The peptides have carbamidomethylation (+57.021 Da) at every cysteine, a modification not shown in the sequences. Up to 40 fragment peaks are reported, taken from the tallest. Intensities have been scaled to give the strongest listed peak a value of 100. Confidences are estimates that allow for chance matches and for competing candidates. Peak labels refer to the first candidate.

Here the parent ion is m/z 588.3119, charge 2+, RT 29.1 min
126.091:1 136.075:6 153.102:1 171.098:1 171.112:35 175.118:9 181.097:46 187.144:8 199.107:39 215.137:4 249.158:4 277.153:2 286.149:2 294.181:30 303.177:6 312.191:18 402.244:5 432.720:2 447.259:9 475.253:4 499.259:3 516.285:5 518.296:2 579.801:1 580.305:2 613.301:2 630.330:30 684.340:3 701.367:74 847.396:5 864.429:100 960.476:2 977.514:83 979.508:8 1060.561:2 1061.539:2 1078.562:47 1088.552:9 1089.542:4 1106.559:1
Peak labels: y1 +R at 175.118 | y2 +Q at 303.177 | y3 +V at 402.244 | y4 +N at 516.285 | y5 +N at 630.330 | y6 +A at 701.367 | y7 +Y at 864.429 | y7^2 at 432.720 | y8 +L at 977.514 | y9 +T at 1078.562 | b2 +PT at 199.107 | b3 +L at 312.191 | b4 +Y at 475.253 | y2-17 at 286.149 | y4-17 at 499.259 | y5-17 at 613.301 | y6-17 at 684.340 | y7-17 at 847.396 | y9-17 at 1061.539 | b2-18 at 181.097 | b3-18 at 294.181 | a2 at 171.112 | a4 at 447.259 | precursor-17^2 at 579.801 | int(TL-28) at 187.144 | int(TL) at 215.137 | int(LY-28) at 249.158 | int(LY) at 277.153 | Y immonium at 136.075 | precursor-17^2 iso1 at 580.305
Leading candidate: PTLYANNVQR
Estimated confidence: near certain, 99%
Share of listed intensity explained: 95%; Bond coverage: 9 of 9; Residues whose order the peaks leave open: none

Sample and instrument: The sample derives from Homo sapiens. The technique used to fragment the peptides was HCD.